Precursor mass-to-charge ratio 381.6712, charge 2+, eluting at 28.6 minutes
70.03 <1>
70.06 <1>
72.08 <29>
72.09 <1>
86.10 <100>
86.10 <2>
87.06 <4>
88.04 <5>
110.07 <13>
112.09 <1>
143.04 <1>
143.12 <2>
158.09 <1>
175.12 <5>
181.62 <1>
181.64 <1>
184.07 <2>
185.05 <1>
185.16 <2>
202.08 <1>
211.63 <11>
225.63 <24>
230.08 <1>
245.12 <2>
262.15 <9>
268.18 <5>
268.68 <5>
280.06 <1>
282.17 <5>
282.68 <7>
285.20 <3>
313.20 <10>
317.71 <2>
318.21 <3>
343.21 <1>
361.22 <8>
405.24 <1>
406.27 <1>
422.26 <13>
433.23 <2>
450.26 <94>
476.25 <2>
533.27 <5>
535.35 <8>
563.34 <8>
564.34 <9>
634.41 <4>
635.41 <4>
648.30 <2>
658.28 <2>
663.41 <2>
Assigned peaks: 175.12 [y1 +R]; 262.15 [y2 +S]; 361.22 [y3 +V]; 476.25 [y4 +D]; 533.27 [y5 +G]; 648.30 [y6 +D]; 230.08 [b2 +ND]; 158.09 [y1-NH3]; 245.12 [y2-NH3]; 343.21 [y3-H2O]; 87.06 [a1]; 202.08 [a2]; 72.08 [Imm-V]; 88.04 [Imm-D]; 112.09 [Imm-R-NH3]
Interpretation: NDGDVSR
Match probability: 99%
Elemental formula: C28H47N11O14 | Calculated monoisotopic mass: 761.3304 Da | Precursor mass error: -3.3 ppm | Protein match: V-type proton ATPase subunit E1 (VHA-E1, Q39258) | Location: 2-8 | Taxon: Arabidopsis thaliana | Observed mass: 761.328 Da | Residues whose order the peaks leave open: none

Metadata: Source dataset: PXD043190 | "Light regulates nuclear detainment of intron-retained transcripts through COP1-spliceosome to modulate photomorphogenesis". This sample is of Arabidopsis thaliana origin. Conditions of this sample: genotype: DCS2 overexpression (YFP tag); treatment: immunoprecipitation bait DCS2 (YFP tag). The sample was digested using trypsin. Fragmentation by HCD; spectra measured on Orbitrap Fusion.